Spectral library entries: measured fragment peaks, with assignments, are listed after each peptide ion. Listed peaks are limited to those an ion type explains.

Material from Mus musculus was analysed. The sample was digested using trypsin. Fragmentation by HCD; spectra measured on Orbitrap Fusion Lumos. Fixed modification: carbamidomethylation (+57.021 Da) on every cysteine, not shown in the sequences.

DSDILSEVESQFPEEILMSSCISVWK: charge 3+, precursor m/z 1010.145
159.0917 = 245 [imm. W]
201.1231 = 118 [int(LS)]
227.1025 = 104 [int(PE)]
229.1177 = 200 [int(DI)]
300.0821 = 110 [b3-H2O]
316.1507 = 131 [int(SDI)]
318.0932 = 495 [b3]
333.1920 = 559 [y2]
356.1455 = 509 [int(PEE)]
403.1819 = 175 [a4]
431.1771 = 620 [b4]
432.2603 = 237 [y3]
469.2294 = 201 [int(PEEI)]
519.2928 = 471 [y4]
544.2616 = 385 [b5]
582.3154 = 116 [int(PEEIL)]
631.2915 = 104 [b6]
632.3779 = 111 [y5]
742.3241 = 303 [b7-H2O]
760.3331 = 182 [b7]
792.4052 = 230 [y6]
839.9116 = 193 [y14 2+]
841.3912 = 141 [b8-H2O]
859.4039 = 311 [b8]
879.4379 = 400 [y7]
913.4479 = 134 [y15 2+]
966.4707 = 999 [y8]
988.4518 = 149 [b9]
1075.4739 = 118 [b10]
1097.5106 = 866 [y9]
1210.5936 = 696 [y10]
1323.6752 = 202 [y11]
1350.6045 = 424 [b12]
1678.8190 = 558 [y14]
1825.8895 = 110 [y15]
1826.8878 = 141 [y15 M+1]
Confidence in the match: high

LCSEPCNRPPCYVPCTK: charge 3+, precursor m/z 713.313
217.0818 = 27 [int(SE)]
230.0588 = 27 [int(CS-H2O)]
246.1264 = 89 [a2]
248.0695 = 41 [int(CS)]
248.1594 = 46 [y2]
258.0897 = 29 [int(PC)]
274.1214 = 283 [b2]
343.1419 = 26 [b3-H2O]
359.1021 = 46 [int(CSE-H2O)]
359.1384 = 28 [int(PCT)]
361.1526 = 54 [b3]
377.1123 = 62 [int(CSE)]
472.1856 = 45 [b4-H2O]
490.1952 = 44 [b4]
505.2433 = 480 [y4]
561.2578 = 20 [y9 2+]
675.6206 = 46 [y16 3+]
696.3302 = 42 [y11 2+]
776.3463 = 74 [y12 2+]
816.3609 = 37 [y13-NH3 2+]
824.8719 = 999 [y13 2+]
880.3865 = 39 [y14-H2O 2+]
889.3907 = 77 [y14 2+]
923.9041 = 57 [y15-H2O 2+]
932.9106 = 570 [y15 2+]
1012.9260 = 111 [y16 2+]
1121.5137 = 62 [y9]
Confidence in the match: high